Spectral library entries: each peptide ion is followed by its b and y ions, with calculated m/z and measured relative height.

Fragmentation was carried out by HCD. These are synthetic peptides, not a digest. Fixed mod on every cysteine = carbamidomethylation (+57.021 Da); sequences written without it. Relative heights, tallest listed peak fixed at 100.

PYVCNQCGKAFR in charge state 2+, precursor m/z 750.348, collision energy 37
175.119	36	y1
261.123	100	b2
322.187	13	y2
360.192	14	b3
393.224	20	y3
520.222	4	b4
521.319	7	y4
570.755	11	y9^2
578.341	19	y5
620.290	9	y10^2
701.821	7	y11^2
738.372	29	y6
866.430	19	y7
980.473	37	y8
1140.504	73	y9
1239.572	49	y10
1402.635	13	y11

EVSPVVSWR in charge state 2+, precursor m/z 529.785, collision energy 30
175.119	29	y1
229.118	35	b2
316.150	9	b3
361.198	5	y2
372.214	100	y6^2
415.730	42	y7^2
448.230	61	y3
512.271	11	b5
547.299	72	y4
646.367	31	y5
743.420	74	y6
830.452	72	y7

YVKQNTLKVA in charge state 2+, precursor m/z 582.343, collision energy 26
189.123	22	y2
263.139	27	b2
317.218	26	y3
451.277	58	y8^2
488.285	29	b8^2
500.811	13	y9^2
537.819	100	b9^2
734.383	9	b6
773.452	17	y7
847.467	43	b7
901.547	53	y8
975.562	26	b8

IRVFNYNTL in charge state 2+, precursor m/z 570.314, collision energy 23
132.102	20	y1
233.150	46	y2
270.192	10	b2
347.193	5	y3
369.261	4	b3
397.221	6	b6^2
454.243	21	b7^2
504.767	100	b8^2
510.256	3	y4
516.329	12	b4
630.372	33	b5
793.436	54	b6
907.478	90	b7
1008.526	35	b8

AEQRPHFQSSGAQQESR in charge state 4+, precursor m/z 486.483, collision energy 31
175.119	17	y1
262.151	36	y2
391.194	55	y3
485.247	11	b4
486.896	42	y13^3
497.746	22	b8^2
519.252	70	y4
541.262	11	b9^2
584.778	15	b10^2
590.271	12	b16^3
613.289	100	b11^2
648.808	62	b12^2
712.837	13	b13^2
719.358	11	b6